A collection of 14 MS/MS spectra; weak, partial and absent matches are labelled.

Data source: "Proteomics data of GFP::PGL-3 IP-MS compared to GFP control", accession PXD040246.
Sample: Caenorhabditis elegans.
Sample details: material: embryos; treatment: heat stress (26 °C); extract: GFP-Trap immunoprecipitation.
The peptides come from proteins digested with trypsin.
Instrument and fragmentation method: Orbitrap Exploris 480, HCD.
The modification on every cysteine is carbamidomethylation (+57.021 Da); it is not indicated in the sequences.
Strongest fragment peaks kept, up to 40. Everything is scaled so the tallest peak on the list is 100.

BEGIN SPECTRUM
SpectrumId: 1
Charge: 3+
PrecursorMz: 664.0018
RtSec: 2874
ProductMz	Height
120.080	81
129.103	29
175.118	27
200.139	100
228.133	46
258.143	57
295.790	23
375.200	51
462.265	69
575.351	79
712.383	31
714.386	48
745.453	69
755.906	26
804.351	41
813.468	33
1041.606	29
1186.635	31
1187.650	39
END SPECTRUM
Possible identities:
- NLFEDNAPTNEGLITSVR | high
Identified fragments: 120.08 = imm F, 175.12 = y(1), 200.14 = a(2), 228.13 = b(2), 375.20 = b(3), 462.27 = y(4), 575.35 = y(5), 745.45 = y(7), 804.35 = b(7), 1186.64 = y(11)

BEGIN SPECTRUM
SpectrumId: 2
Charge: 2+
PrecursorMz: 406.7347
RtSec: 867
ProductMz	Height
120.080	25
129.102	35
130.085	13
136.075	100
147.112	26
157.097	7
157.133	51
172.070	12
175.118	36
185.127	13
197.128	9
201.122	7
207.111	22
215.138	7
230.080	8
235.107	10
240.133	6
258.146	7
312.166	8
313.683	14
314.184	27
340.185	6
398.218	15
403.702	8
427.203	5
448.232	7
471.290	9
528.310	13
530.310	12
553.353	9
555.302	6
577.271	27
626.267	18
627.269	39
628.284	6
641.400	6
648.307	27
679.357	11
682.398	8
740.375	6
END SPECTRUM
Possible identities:
- GNLGPVQK | moderate
Identified fragments: 129.10 = y(1)-H2O, 130.09 = y(1)-NH3, 147.11 = y(1), 172.07 = b(2), 258.15 = y(2)-NH3, 398.22 = parent-NH3++, 471.29 = y(4), 528.31 = y(5), 641.40 = y(6)

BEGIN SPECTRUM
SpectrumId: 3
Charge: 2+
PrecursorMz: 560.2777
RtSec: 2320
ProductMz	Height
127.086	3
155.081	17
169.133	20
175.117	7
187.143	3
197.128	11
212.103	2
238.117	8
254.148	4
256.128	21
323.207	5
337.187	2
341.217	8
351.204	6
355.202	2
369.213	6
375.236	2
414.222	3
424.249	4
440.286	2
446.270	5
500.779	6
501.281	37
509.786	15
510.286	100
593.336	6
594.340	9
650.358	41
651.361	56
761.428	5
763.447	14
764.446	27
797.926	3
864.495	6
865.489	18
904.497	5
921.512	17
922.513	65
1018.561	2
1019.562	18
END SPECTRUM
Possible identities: unassigned

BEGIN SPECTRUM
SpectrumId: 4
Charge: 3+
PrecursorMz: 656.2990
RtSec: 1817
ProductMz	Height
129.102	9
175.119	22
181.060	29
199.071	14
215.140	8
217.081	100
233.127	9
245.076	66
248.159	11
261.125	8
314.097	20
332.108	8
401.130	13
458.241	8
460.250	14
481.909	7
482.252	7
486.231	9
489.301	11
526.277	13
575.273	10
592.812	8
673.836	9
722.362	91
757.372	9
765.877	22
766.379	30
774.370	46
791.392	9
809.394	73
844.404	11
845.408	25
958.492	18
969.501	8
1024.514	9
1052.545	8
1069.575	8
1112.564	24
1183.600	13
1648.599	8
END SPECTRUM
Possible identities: no reliable match

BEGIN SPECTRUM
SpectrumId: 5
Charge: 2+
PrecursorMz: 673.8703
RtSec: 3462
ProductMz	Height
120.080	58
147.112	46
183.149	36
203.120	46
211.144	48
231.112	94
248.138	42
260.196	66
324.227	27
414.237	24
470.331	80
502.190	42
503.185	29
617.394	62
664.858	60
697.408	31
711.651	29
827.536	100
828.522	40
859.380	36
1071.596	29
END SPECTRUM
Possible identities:
- QFEDPIFPIIK | high
Identified fragments: 120.08 = imm F, 147.11 = y(1), 183.15 = internal-PI-CO, 211.14 = internal-PI, 248.14 = a(2), 260.20 = y(2), 324.23 = internal-PII, 470.33 = y(4), 502.19 = b(4)-H2O, 617.39 = y(5), 664.86 = parent-H2O++, 827.54 = y(7), 1071.60 = y(9)

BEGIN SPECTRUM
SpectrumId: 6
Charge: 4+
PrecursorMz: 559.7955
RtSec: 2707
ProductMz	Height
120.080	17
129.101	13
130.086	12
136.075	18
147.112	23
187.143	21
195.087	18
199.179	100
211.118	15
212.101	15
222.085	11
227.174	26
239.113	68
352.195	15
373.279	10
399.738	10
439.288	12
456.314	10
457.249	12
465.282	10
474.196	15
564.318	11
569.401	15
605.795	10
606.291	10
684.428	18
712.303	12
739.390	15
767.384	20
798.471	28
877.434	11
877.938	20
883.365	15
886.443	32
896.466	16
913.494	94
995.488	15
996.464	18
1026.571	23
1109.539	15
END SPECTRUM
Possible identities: unknown

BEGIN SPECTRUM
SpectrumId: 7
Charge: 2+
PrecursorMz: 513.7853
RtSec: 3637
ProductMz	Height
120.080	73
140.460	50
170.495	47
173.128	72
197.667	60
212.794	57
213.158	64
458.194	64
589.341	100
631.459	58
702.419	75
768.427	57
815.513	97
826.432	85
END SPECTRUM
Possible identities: none found

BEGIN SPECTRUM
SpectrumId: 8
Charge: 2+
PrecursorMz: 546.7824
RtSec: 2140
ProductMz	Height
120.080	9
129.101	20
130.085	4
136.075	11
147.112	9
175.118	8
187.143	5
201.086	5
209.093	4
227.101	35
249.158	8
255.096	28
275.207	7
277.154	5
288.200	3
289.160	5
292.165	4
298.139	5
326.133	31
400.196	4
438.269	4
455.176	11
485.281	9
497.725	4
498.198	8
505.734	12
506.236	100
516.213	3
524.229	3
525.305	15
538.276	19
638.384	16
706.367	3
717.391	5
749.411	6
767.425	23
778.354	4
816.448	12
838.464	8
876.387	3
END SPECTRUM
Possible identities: none found

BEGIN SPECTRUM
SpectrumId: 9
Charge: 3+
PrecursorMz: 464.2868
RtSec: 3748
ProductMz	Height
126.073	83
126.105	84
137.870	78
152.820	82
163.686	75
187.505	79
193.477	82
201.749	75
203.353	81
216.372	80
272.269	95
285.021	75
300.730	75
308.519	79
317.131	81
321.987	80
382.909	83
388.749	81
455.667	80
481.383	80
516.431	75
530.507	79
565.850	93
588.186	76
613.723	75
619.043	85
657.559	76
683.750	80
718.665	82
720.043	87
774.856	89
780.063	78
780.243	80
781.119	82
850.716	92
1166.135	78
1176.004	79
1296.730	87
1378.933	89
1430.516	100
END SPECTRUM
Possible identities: no peptide assigned

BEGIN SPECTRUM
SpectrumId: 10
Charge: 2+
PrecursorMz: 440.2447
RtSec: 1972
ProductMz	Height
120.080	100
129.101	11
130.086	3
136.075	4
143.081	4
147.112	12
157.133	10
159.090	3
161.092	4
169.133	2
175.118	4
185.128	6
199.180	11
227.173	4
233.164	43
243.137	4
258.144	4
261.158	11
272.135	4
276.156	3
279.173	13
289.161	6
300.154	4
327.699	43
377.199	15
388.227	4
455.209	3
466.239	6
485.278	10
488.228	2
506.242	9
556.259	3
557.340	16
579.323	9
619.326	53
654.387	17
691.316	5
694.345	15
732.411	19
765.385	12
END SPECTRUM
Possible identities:
- FLLETEK | high
Identified fragments: 120.08 = imm F, 129.10 = y(1)-H2O, 130.09 = y(1)-NH3, 147.11 = y(1), 199.18 = internal-LL-CO, 227.17 = internal-LL, 233.16 = a(2), 258.14 = y(2)-H2O, 261.16 = b(2), 276.16 = y(2), 377.20 = y(3), 485.28 = b(4)-H2O, 488.23 = y(4)-H2O, 506.24 = y(4), 619.33 = y(5), 732.41 = y(6)

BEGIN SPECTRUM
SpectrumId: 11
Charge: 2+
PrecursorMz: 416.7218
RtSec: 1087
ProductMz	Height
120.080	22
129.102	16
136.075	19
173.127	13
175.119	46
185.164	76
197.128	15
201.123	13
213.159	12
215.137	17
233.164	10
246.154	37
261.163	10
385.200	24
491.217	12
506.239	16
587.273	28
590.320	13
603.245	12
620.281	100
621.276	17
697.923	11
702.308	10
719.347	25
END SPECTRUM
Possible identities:
- LVNMAER | high
Identified fragments: 175.12 = y(1), 185.16 = a(2), 213.16 = b(2), 506.24 = y(4), 603.25 = y(5)-NH3, 620.28 = y(5), 719.35 = y(6)

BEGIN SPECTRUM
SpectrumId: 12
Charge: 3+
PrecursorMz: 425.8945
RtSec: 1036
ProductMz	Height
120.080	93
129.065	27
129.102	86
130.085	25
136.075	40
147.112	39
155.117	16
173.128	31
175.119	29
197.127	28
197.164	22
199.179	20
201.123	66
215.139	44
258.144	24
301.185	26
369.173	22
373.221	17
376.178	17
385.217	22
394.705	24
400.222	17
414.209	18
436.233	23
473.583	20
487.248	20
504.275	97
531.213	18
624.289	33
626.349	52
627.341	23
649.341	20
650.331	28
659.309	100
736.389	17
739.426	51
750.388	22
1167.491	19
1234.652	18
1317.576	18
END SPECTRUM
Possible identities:
- KPFGNDLTQQK | high
Identified fragments: 120.08 = imm F, 129.10 = y(1)-H2O, 130.09 = y(1)-NH3, 147.11 = y(1), 258.14 = y(2)-NH3, 373.22 = b(3), 385.22 = y(3)-H2O, 487.25 = y(4)-NH3, 504.28 = y(4), 659.31 = b(6)

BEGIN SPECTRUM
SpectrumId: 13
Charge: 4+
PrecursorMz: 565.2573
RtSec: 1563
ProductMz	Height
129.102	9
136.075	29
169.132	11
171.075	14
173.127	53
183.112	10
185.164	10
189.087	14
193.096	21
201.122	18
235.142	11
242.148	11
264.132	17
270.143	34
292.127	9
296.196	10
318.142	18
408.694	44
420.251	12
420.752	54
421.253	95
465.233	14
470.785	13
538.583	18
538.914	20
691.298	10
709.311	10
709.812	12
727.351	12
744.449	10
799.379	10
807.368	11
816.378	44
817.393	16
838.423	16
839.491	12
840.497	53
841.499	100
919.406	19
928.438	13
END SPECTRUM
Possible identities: no confident match

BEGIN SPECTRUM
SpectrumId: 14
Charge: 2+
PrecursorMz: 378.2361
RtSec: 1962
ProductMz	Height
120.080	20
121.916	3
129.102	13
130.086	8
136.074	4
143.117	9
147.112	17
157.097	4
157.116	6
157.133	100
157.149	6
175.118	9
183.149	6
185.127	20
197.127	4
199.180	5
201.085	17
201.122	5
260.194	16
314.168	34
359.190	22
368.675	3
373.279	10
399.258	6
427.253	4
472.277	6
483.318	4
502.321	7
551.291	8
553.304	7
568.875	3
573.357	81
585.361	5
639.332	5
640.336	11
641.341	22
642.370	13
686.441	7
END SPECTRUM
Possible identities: unidentified